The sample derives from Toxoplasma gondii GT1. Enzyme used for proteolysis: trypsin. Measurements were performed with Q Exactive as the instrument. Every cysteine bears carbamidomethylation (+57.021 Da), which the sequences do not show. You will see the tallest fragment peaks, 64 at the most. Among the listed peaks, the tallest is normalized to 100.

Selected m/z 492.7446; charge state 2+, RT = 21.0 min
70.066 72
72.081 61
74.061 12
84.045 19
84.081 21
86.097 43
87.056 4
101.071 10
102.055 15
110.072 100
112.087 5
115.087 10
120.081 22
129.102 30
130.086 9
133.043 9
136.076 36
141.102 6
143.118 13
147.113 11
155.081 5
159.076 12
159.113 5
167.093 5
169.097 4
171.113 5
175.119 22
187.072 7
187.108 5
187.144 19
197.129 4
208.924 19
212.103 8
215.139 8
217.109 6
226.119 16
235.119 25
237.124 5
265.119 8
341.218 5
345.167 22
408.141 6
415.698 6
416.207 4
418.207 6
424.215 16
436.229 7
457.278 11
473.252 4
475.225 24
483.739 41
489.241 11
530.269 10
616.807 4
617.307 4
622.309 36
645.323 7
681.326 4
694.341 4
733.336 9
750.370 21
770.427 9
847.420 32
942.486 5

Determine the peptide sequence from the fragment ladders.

The uncharged mass of the precursor at m/z 492.7446 (2+) is 983.475 Da.

Reading from the C-terminal end, the y series starts at water plus a proton (19.018):
y1 175.119: +156.101 = R
y3 436.229: +261.110 = a gap, perhaps F + N
y4 622.309: +186.080 = W
y5 750.370: +128.061 = Q
y6 847.420: +97.050 = P
Remainder from the last y ion to MH+: 137.06 = H

Combined: HPQW[gap 261.110]R. These steps give only the mass of each gap.

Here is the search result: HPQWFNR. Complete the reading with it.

FN weighs 261.111, for the gap of 261.110.
Its calculated mass is 983.473 Da, and the precursor gives 983.475.

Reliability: confident, 99%
Explained peaks: 110.072 -> imm H; 70.066 -> imm P; 483.739 -> prec-H2O 2+; 622.309 -> y4; 847.420 -> y6; 235.119 -> b2; 345.167 -> b3-H2O; 175.119 -> y1; 120.081 -> imm F; 750.370 -> y5; 84.045 -> imm Q-NH3; 424.215 -> y6 2+; 226.119 -> int(PQ); 101.071 -> imm Q; 733.336 -> y5-NH3; 436.229 -> y3; 217.109 -> b2-H2O; 415.698 -> y6-NH3 2+; 112.087 -> imm R-NH3; 87.056 -> imm N